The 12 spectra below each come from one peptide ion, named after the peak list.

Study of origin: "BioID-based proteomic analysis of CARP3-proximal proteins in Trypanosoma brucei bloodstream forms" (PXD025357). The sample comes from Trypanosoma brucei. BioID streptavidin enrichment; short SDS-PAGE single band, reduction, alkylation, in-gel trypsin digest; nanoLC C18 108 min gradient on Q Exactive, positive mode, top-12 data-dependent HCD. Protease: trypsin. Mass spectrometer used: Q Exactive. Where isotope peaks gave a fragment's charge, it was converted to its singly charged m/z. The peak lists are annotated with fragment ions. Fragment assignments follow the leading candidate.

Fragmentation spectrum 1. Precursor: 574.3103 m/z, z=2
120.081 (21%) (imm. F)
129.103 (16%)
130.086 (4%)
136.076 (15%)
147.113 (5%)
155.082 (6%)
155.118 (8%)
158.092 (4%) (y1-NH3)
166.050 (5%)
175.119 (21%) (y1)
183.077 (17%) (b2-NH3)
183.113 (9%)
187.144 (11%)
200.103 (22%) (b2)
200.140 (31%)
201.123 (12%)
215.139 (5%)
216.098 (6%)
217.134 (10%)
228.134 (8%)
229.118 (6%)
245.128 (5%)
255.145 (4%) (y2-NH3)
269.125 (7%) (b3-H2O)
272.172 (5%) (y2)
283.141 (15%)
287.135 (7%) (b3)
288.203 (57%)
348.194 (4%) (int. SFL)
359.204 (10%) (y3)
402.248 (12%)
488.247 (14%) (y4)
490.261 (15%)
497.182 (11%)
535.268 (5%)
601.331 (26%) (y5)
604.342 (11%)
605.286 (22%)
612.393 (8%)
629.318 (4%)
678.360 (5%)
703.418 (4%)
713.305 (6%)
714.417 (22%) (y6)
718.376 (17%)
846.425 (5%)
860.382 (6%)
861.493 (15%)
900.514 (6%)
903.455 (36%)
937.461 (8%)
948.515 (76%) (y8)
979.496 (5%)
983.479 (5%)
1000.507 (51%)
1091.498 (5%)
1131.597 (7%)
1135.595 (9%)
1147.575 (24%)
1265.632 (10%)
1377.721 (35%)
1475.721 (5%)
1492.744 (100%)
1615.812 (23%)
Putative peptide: AQSFLIESPR, 99%
Calculated mass: 1146.6033 Da

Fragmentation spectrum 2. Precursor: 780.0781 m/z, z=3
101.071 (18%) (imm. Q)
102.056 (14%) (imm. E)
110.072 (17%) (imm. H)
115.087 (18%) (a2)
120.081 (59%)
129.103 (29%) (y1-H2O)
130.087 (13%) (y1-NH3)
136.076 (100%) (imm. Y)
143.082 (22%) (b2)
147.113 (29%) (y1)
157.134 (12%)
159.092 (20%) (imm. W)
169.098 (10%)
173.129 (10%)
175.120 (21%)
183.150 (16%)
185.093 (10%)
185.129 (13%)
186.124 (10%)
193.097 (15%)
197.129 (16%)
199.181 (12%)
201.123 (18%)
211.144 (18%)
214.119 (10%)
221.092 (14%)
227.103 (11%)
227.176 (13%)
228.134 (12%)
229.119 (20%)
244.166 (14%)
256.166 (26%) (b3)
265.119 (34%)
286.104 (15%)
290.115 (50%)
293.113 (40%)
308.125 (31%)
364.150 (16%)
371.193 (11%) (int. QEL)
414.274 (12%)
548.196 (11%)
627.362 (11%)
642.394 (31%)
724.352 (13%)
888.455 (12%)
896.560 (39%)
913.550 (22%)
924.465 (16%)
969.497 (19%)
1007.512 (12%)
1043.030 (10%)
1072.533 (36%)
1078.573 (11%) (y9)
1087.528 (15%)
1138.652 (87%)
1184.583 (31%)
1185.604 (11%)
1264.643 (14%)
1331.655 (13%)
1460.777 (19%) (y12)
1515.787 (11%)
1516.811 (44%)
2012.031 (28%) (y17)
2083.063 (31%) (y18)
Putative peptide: AALATQQGHPVWGEYVQELLK, 90%
Calculated mass: 2337.2117 Da

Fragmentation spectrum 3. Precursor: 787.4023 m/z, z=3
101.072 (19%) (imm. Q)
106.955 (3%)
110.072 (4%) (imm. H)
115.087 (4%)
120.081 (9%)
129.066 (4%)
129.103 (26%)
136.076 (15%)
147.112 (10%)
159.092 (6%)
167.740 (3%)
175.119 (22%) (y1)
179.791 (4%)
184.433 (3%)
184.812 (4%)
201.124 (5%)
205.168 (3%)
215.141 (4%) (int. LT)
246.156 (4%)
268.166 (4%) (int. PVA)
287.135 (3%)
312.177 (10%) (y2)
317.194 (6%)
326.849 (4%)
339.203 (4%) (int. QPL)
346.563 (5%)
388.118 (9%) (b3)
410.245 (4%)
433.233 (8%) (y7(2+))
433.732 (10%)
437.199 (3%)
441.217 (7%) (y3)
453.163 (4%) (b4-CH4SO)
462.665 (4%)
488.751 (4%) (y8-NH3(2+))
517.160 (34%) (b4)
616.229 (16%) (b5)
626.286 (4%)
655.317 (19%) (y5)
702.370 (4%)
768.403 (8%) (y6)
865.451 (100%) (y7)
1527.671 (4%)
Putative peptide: (-17.03)-QM(+15.99)EEVLTKPVAAAQPLVDEHR, 90%
Calculated mass: 2359.1842 Da

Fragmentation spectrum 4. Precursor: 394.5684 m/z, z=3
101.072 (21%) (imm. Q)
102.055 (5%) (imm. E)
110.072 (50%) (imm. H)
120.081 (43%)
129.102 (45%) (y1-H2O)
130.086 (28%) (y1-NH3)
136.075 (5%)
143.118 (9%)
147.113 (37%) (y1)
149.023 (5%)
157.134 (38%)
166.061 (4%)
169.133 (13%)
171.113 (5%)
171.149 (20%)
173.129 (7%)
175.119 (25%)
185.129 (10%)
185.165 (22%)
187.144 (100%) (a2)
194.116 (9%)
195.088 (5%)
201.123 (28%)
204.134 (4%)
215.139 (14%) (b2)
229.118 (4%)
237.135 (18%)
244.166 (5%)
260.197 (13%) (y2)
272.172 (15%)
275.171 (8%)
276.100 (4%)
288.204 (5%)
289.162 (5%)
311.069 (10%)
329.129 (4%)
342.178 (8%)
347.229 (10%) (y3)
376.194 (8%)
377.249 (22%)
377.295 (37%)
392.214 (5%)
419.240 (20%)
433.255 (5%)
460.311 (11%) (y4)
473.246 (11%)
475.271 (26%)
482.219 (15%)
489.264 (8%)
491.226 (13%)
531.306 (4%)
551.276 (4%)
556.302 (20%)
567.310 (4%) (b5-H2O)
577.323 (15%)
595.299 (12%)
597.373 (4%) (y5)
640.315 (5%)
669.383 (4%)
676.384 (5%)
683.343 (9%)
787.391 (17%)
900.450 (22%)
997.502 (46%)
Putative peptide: TLQELHLSLK, 99%
Calculated mass: 1180.6816 Da

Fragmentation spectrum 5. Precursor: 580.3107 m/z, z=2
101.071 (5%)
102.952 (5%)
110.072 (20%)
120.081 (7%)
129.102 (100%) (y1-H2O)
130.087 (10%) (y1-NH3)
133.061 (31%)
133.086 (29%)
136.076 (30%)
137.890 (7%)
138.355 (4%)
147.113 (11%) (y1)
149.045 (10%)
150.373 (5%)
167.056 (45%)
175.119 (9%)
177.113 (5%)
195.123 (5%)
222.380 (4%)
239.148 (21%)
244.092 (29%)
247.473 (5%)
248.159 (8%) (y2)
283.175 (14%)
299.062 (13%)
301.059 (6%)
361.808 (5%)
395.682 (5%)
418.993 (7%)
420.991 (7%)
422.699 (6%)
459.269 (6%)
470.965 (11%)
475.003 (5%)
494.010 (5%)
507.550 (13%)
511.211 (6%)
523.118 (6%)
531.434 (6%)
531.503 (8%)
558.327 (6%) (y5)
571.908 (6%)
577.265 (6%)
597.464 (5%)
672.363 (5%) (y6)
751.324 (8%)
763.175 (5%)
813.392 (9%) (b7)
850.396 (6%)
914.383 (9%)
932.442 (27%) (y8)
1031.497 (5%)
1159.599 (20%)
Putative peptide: KVMENPNVTK, 90%
Calculated mass: 1158.6067 Da

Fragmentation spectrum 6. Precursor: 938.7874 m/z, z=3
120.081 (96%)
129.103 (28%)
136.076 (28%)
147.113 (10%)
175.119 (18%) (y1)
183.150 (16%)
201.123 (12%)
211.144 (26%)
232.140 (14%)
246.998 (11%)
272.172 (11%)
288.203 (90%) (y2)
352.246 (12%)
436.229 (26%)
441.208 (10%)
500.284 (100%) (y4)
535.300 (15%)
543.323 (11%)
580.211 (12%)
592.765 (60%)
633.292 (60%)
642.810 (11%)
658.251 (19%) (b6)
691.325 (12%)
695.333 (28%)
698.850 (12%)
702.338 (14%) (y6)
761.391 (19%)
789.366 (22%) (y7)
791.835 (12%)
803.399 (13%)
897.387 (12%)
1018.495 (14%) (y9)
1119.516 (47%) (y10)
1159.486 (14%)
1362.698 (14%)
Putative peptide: DPQGMEPTLNTVLDALTTQSSDPDIR, 90%
Calculated mass: 2813.3389 Da

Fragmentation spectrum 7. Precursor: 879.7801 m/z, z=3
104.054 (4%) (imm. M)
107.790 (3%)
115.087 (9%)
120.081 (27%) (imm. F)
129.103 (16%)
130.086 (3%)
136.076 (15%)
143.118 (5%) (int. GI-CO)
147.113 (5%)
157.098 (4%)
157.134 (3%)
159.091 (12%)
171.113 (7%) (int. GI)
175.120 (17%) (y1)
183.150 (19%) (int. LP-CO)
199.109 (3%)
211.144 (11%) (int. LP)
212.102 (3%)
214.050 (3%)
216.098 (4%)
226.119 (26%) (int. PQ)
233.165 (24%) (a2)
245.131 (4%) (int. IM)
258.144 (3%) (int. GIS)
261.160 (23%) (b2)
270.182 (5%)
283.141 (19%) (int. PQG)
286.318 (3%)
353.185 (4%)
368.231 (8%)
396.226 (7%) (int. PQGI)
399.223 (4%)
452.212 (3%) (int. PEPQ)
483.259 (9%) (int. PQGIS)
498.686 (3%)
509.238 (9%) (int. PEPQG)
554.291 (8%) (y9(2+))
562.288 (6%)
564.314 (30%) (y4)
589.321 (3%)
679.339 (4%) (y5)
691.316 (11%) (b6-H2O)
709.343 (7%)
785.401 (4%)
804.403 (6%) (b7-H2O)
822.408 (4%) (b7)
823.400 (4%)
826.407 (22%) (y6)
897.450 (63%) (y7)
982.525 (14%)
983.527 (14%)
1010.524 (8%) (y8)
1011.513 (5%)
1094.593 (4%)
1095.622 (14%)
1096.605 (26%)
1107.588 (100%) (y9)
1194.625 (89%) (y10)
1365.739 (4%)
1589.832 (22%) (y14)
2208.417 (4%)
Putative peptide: FIMDTTLPEPQGISPIAFDFIER, 99%
Calculated mass: 2636.3196 Da

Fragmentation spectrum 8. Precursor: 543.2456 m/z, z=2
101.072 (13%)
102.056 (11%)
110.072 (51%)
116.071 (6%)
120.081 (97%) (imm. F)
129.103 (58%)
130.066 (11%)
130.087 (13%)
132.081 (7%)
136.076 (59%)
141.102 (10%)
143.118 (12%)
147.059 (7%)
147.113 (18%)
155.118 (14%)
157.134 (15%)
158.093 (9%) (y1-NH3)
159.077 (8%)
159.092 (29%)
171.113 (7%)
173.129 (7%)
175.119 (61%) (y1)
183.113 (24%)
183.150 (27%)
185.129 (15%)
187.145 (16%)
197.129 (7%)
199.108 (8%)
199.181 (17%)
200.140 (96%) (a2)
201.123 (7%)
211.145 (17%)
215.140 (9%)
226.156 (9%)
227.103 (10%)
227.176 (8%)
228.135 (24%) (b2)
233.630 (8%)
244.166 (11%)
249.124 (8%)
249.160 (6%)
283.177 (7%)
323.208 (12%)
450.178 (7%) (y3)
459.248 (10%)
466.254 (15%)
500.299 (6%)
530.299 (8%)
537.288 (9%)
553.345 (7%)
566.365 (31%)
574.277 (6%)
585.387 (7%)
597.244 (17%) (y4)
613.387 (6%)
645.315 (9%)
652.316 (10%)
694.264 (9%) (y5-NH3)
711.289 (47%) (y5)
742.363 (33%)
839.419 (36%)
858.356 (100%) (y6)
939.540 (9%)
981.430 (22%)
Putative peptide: NLFNFC(+57.02)DR, 99%
Calculated mass: 1084.4760 Da

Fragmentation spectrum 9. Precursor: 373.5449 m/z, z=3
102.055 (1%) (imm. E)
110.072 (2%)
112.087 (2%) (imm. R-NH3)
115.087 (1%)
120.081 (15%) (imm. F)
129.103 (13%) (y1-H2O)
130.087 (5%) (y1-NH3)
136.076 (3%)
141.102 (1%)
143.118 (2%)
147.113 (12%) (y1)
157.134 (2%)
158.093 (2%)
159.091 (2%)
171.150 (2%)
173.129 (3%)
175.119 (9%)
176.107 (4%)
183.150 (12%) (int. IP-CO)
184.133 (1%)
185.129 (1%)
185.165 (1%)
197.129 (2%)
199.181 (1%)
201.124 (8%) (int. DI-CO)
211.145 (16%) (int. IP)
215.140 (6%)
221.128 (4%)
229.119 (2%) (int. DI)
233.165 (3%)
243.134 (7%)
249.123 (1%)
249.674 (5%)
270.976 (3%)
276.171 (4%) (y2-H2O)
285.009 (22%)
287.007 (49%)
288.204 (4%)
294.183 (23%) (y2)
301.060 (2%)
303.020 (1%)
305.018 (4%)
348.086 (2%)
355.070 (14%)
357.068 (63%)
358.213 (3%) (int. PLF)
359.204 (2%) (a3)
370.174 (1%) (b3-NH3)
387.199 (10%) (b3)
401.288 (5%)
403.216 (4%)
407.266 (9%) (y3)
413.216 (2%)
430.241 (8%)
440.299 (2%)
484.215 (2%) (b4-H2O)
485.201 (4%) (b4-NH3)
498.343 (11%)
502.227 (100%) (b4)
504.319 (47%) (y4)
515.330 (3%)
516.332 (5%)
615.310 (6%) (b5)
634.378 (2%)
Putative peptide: RTEDIPLFK, 99%
Calculated mass: 1117.6132 Da

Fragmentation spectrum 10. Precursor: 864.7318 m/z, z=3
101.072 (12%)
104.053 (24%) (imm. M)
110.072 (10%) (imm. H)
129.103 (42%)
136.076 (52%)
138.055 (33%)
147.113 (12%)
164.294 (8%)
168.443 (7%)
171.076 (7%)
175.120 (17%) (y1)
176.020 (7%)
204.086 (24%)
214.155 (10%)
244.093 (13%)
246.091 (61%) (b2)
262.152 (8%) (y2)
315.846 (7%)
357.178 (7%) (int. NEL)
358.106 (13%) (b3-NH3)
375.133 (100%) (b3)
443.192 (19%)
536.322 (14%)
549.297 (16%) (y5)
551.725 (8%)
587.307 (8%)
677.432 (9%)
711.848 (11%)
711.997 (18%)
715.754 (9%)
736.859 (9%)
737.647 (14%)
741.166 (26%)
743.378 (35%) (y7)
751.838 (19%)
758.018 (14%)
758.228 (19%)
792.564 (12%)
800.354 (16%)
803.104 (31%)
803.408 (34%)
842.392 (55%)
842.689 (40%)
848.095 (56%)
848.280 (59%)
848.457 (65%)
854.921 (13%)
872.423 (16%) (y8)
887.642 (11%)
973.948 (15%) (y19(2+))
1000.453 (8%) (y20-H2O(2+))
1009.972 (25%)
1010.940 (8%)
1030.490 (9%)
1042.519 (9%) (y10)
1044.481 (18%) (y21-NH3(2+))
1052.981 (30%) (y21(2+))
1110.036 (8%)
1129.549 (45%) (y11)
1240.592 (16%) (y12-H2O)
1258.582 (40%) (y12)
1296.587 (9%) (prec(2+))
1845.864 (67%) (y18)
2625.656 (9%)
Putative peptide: MNELSATGTTDNVESGLEGHSTVSR, 99%
Calculated mass: 2591.1769 Da

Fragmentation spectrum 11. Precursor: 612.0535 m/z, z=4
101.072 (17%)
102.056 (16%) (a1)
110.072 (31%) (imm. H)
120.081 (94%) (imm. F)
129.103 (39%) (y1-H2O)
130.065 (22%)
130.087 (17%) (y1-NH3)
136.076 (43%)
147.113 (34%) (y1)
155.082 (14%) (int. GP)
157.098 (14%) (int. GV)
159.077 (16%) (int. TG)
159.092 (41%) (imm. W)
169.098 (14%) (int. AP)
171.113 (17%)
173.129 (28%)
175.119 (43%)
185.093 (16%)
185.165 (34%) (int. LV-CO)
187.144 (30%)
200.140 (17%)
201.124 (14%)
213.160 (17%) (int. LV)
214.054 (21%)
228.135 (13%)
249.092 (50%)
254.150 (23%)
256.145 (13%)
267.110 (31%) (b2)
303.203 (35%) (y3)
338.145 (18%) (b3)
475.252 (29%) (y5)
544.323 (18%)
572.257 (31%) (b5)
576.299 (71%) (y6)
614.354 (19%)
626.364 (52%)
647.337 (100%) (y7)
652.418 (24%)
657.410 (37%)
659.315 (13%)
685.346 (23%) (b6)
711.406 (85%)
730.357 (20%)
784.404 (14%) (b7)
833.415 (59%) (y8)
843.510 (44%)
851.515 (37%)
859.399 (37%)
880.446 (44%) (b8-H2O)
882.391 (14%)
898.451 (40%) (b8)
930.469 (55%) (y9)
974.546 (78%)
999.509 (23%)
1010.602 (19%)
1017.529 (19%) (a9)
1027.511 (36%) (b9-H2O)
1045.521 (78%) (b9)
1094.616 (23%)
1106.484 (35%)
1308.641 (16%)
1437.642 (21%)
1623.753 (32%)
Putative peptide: EHAPHLVNFPTTNGPWATGDGVK, 99%
Calculated mass: 2444.1873 Da

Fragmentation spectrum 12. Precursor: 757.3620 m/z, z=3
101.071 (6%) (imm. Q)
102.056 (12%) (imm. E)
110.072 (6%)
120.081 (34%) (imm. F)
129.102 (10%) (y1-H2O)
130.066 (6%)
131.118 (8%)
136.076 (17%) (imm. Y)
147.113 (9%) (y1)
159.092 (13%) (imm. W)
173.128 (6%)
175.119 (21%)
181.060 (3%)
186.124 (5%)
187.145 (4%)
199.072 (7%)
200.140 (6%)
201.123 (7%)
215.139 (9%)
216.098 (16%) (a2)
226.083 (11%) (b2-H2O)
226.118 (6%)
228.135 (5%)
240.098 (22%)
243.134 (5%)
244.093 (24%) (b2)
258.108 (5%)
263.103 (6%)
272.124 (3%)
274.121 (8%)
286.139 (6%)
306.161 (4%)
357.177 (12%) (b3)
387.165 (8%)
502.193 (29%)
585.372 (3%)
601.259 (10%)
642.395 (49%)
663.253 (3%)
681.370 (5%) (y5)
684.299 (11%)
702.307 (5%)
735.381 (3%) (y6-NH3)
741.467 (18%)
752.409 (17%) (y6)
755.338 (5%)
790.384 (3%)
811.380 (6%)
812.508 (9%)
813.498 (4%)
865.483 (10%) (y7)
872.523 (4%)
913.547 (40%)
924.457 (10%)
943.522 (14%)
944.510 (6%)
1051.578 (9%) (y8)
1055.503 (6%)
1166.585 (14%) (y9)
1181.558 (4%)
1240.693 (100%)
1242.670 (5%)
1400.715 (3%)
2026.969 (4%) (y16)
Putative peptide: NEIEQEDFVDWLATNYRK, 90%
Calculated mass: 2269.0651 Da